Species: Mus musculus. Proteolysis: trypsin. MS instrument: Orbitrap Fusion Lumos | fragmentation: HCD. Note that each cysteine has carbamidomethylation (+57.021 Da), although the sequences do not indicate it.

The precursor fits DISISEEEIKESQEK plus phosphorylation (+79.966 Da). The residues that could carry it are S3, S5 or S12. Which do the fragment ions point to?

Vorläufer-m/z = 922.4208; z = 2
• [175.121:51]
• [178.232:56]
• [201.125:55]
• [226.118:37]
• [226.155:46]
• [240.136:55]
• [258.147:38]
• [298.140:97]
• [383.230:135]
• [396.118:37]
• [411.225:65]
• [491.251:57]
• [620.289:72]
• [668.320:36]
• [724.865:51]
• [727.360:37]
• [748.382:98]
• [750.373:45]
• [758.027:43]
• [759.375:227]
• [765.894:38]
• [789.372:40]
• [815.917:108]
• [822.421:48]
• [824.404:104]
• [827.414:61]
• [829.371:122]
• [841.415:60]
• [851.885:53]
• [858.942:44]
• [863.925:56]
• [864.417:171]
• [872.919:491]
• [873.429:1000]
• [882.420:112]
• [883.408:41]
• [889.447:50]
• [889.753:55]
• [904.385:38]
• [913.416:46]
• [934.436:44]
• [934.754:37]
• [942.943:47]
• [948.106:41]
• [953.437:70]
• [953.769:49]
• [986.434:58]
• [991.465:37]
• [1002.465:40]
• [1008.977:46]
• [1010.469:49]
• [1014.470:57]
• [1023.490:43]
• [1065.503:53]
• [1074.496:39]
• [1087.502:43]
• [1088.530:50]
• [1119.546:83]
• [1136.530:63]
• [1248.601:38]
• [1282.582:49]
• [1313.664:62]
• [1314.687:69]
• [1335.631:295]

The modification is assigned to S3: DIS(+79.97)ISEEEIKESQEK. The observation of b3 at 396.118, y12 2+ at 724.865 and y11 at 1335.631 is consistent with S3 and inconsistent with S5. The site that agrees with y6 at 748.382, y9 at 1119.546 and y11 at 1335.631 is S3 and not S12.

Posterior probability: 0.99
Annotation: 201.125 (a2), 258.147 (y2-H2O), 298.140 (b3-H3PO4), 396.118 (b3), 411.225 (b4-H3PO4), 491.251 (y4), 620.289 (y5), 668.320 (y11 2+), 724.865 (y12 2+), 748.382 (y6), 759.375 (y13-H3PO4 2+), 815.917 (y14-H3PO4 2+), 873.429 (precursor-H3PO4 2+), 913.416 (precursor-H2O 2+), 1119.546 (y9), 1248.601 (y10), 1335.631 (y11)